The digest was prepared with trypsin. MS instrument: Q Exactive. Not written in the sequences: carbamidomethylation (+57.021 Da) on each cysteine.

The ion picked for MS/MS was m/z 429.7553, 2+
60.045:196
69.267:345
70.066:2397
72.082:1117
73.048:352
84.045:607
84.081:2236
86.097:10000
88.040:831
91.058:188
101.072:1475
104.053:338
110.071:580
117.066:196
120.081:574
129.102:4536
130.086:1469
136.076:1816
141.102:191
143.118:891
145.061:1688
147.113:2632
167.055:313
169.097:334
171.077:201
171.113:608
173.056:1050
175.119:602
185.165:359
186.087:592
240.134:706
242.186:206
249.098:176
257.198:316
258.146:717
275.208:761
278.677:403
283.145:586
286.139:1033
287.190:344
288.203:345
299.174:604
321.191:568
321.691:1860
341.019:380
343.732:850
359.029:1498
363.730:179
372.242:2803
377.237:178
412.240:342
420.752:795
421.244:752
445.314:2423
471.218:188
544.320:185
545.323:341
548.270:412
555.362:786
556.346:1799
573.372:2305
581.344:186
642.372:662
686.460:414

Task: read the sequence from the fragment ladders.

For the precursor at m/z 429.7553 in charge state 2+, the neutral mass is 857.496 Da.

y ladder from the C-terminus, baseline water + proton = 19.018:
y1 147.113: +128.095 = K
y2 275.208: +128.095 = K
y4 445.314: +170.106 = tentatively A + V, or G + L/I, order unknown
y5 573.372: +128.058 = Q
y6 686.460: +113.088 = L/I
What remains between the final y ion and the whole peptide (MH+)? 172.04 = tentatively D + G, order unknown

Take a proton (1.007) as the start and read the b series from the N-terminus:
b2 173.056: +172.049 = tentatively D + G, order unknown
b3 286.139: +113.083 = L/I
b5 471.218: +185.079 = tentatively A + N, or G + Q, order unknown
Last b -> MH+ - H2O (whole peptide): 369.27 = a stretch of undetermined residues

From b 471.218, y 445.314 and the neutral mass: 57.02 = G
From b 471.218, y 275.208 and the neutral mass: 113.08 = L/I

Reading, N- to C-terminus: <172.049>LQGLKK (unresolved stretches are given as masses). L = Leu or Ile.

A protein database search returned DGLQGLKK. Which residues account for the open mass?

The gap of 172.049 is DG, calculated 172.048.
The whole peptide comes to 857.497 Da, against 857.496 measured.

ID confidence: 0.99
Annotated peaks:
- 84.045: Imm-Q-NH3
- 84.081: Imm-K-NH3
- 86.097: Imm-L/I
- 88.040: a1
- 101.072: Imm-Q
- 129.102: y1-H2O
- 130.086: y1-NH3
- 143.118: internal GL-CO
- 145.061: a2
- 147.113: y1
- 171.113: internal GL
- 173.056: b2
- 186.087: internal QG
- 242.186: internal LK
- 257.198: y2-H2O
- 258.146: a3
- 275.208: y2
- 278.677: y5-NH3²⁺
- 286.139: b3
- 287.190: y5²⁺
- 343.732: y6²⁺
- 363.730: y7-NH3²⁺
- 372.242: y7²⁺
- 420.752: prec-H2O²⁺
- 421.244: prec-NH3²⁺
- 445.314: y4
- 471.218: b5
- 556.346: y5-NH3
- 573.372: y5
- 686.460: y6